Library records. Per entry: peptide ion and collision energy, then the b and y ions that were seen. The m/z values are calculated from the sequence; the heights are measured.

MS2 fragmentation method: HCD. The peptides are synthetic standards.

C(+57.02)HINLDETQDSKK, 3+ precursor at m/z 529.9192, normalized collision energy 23
	m/z:147.113, abundance:25, assignment:y1
	m/z:263.116, abundance:6, assignment:b4 2+
	m/z:298.097, abundance:42, assignment:b2
	m/z:303.166, abundance:6, assignment:y5 2+
	m/z:353.690, abundance:59, assignment:y6 2+
	m/z:362.240, abundance:15, assignment:y3
	m/z:377.171, abundance:52, assignment:b6 2+
	m/z:411.181, abundance:19, assignment:b3
	m/z:418.211, abundance:49, assignment:y7 2+
	m/z:441.692, abundance:18, assignment:b7 2+
	m/z:475.725, abundance:9, assignment:y8 2+
	m/z:477.267, abundance:31, assignment:y4
	m/z:492.216, abundance:6, assignment:b8 2+
	m/z:525.224, abundance:56, assignment:b4
	m/z:589.288, abundance:45, assignment:y10 2+
	m/z:605.325, abundance:39, assignment:y5
	m/z:638.308, abundance:31, assignment:b5
	m/z:645.830, abundance:100, assignment:y11 2+
	m/z:706.373, abundance:58, assignment:y6
	m/z:714.360, abundance:14, assignment:y12 2+
	m/z:721.322, abundance:5, assignment:b12 2+
	m/z:753.335, abundance:58, assignment:b6
	m/z:835.416, abundance:36, assignment:y7
	m/z:882.377, abundance:47, assignment:b7
	m/z:950.443, abundance:19, assignment:y8
	m/z:983.425, abundance:5, assignment:b8

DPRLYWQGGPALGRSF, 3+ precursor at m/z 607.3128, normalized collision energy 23
	m/z:166.086, abundance:100, assignment:y1
	m/z:213.087, abundance:2, assignment:b2
	m/z:253.118, abundance:6, assignment:y2
	m/z:374.211, abundance:93, assignment:y7 2+
	m/z:402.722, abundance:21, assignment:y8 2+
	m/z:409.219, abundance:4, assignment:y3
	m/z:416.211, abundance:12, assignment:b6 2+
	m/z:431.233, abundance:8, assignment:y9 2+
	m/z:466.241, abundance:51, assignment:y4
	m/z:480.240, abundance:24, assignment:b7 2+
	m/z:482.272, abundance:3, assignment:b4
	m/z:495.262, abundance:10, assignment:y10 2+
	m/z:508.751, abundance:10, assignment:b8 2+
	m/z:537.262, abundance:35, assignment:b9 2+
	m/z:579.325, abundance:30, assignment:y5
	m/z:585.788, abundance:8, assignment:b10 2+
	m/z:588.301, abundance:19, assignment:y11 2+
	m/z:621.307, abundance:18, assignment:b11 2+
	m/z:645.336, abundance:16, assignment:b5
	m/z:650.362, abundance:10, assignment:y6
	m/z:677.849, abundance:10, assignment:b12 2+
	m/z:726.375, abundance:3, assignment:y13 2+
	m/z:747.415, abundance:49, assignment:y7
	m/z:804.426, abundance:12, assignment:y14 2+
	m/z:804.436, abundance:12, assignment:y8
	m/z:827.926, abundance:39, assignment:b15 2+
	m/z:831.415, abundance:11, assignment:b6
	m/z:861.458, abundance:47, assignment:y9
	m/z:959.473, abundance:13, assignment:b7
	m/z:1016.495, abundance:9, assignment:b8
	m/z:1073.516, abundance:17, assignment:b9

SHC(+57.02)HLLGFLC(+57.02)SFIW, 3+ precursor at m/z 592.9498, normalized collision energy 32
	m/z:205.097, abundance:100, assignment:y1
	m/z:225.098, abundance:9, assignment:b2
	m/z:261.598, abundance:1, assignment:b4 2+
	m/z:318.140, abundance:2, assignment:b5 2+
	m/z:318.181, abundance:26, assignment:y2
	m/z:374.682, abundance:3, assignment:b6 2+
	m/z:385.129, abundance:2, assignment:b3
	m/z:403.192, abundance:7, assignment:b7 2+
	m/z:465.250, abundance:1, assignment:y3
	m/z:476.727, abundance:56, assignment:b8 2+
	m/z:522.188, abundance:5, assignment:b4
	m/z:533.269, abundance:53, assignment:b9 2+
	m/z:552.282, abundance:1, assignment:y4
	m/z:613.284, abundance:24, assignment:b10 2+
	m/z:635.272, abundance:10, assignment:b5
	m/z:656.800, abundance:21, assignment:b11 2+
	m/z:712.312, abundance:1, assignment:y5
	m/z:730.334, abundance:10, assignment:b12 2+
	m/z:748.356, abundance:12, assignment:b6
	m/z:786.876, abundance:2, assignment:b13 2+
	m/z:805.377, abundance:5, assignment:b7
	m/z:825.396, abundance:1, assignment:y6
	m/z:952.446, abundance:15, assignment:b8
	m/z:1065.530, abundance:12, assignment:b9
	m/z:1225.561, abundance:1, assignment:b10
	m/z:1312.593, abundance:2, assignment:b11
	m/z:1459.661, abundance:2, assignment:b12

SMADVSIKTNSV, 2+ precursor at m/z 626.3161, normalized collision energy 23
	m/z:205.118, abundance:14, assignment:y2
	m/z:219.080, abundance:49, assignment:b2
	m/z:290.117, abundance:16, assignment:b3
	m/z:405.144, abundance:26, assignment:b4
	m/z:504.212, abundance:35, assignment:b5
	m/z:548.304, abundance:28, assignment:y5
	m/z:567.777, abundance:12, assignment:b11 2+
	m/z:661.388, abundance:23, assignment:y6
	m/z:748.420, abundance:100, assignment:y7
	m/z:847.488, abundance:23, assignment:y8
	m/z:962.515, abundance:35, assignment:y9
	m/z:1033.552, abundance:67, assignment:y10
	m/z:1047.514, abundance:15, assignment:b10

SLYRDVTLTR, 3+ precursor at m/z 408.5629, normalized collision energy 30
	m/z:175.119, abundance:15, assignment:y1
	m/z:201.123, abundance:10, assignment:b2
	m/z:276.167, abundance:6, assignment:y2
	m/z:389.251, abundance:11, assignment:y3
	m/z:430.751, abundance:4, assignment:y7 2+
	m/z:490.298, abundance:12, assignment:y4
	m/z:512.283, abundance:100, assignment:y8 2+
	m/z:568.825, abundance:9, assignment:y9 2+
	m/z:635.315, abundance:5, assignment:b5
	m/z:704.394, abundance:4, assignment:y6
	m/z:835.431, abundance:2, assignment:b7

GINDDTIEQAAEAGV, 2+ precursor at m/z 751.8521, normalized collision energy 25
	m/z:118.086, abundance:40, assignment:y1
	m/z:175.108, abundance:100, assignment:y2
	m/z:246.145, abundance:97, assignment:y3
	m/z:285.156, abundance:31, assignment:b3
	m/z:400.183, abundance:32, assignment:b4
	m/z:645.320, abundance:54, assignment:y7
	m/z:729.341, abundance:44, assignment:b7
	m/z:774.363, abundance:48, assignment:y8
	m/z:986.443, abundance:34, assignment:b9
	m/z:1128.517, abundance:47, assignment:b11
	m/z:1328.596, abundance:32, assignment:b13

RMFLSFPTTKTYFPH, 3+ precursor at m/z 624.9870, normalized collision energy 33
	m/z:156.077, abundance:100, assignment:y1
	m/z:253.130, abundance:50, assignment:y2
	m/z:400.198, abundance:4, assignment:y3
	m/z:435.217, abundance:5, assignment:b3
	m/z:447.229, abundance:3, assignment:y7 2+
	m/z:546.280, abundance:14, assignment:y9 2+
	m/z:548.301, abundance:10, assignment:b4
	m/z:635.333, abundance:28, assignment:b5
	m/z:655.850, abundance:3, assignment:b11 2+
	m/z:664.309, abundance:8, assignment:y5
	m/z:782.402, abundance:42, assignment:b6
	m/z:792.404, abundance:8, assignment:y6
	m/z:893.452, abundance:8, assignment:y7
	m/z:980.502, abundance:7, assignment:b8
	m/z:994.499, abundance:6, assignment:y8
	m/z:1081.550, abundance:6, assignment:b9
	m/z:1091.552, abundance:5, assignment:y9

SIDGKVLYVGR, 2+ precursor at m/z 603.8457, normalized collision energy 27
	m/z:175.119, abundance:5, assignment:y1
	m/z:201.123, abundance:29, assignment:b2
	m/z:232.140, abundance:12, assignment:y2
	m/z:316.150, abundance:16, assignment:b3
	m/z:331.209, abundance:14, assignment:y3
	m/z:373.172, abundance:8, assignment:b4
	m/z:417.763, abundance:7, assignment:y7 2+
	m/z:446.274, abundance:47, assignment:y8 2+
	m/z:494.272, abundance:40, assignment:y4
	m/z:501.267, abundance:17, assignment:b5
	m/z:503.788, abundance:100, assignment:y9 2+
	m/z:560.330, abundance:12, assignment:y10 2+
	m/z:600.335, abundance:34, assignment:b6
	m/z:607.356, abundance:85, assignment:y5
	m/z:706.425, abundance:99, assignment:y6
	m/z:713.419, abundance:11, assignment:b7
	m/z:834.520, abundance:10, assignment:y7
	m/z:876.483, abundance:5, assignment:b8
	m/z:891.541, abundance:23, assignment:y8
	m/z:975.551, abundance:4, assignment:b9
	m/z:1006.568, abundance:58, assignment:y9
	m/z:1032.572, abundance:1, assignment:b10

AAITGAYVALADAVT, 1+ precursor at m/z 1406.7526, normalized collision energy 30
	m/z:256.166, abundance:8, assignment:b3
	m/z:357.213, abundance:7, assignment:b4
	m/z:414.235, abundance:19, assignment:b5
	m/z:485.272, abundance:52, assignment:b6
	m/z:589.319, abundance:11, assignment:y6
	m/z:648.335, abundance:70, assignment:b7
	m/z:747.404, abundance:96, assignment:b8
	m/z:759.425, abundance:1, assignment:y8
	m/z:818.441, abundance:100, assignment:b9
	m/z:931.525, abundance:30, assignment:b10
	m/z:1002.562, abundance:10, assignment:b11
	m/z:1117.589, abundance:11, assignment:b12
	m/z:1188.626, abundance:6, assignment:b13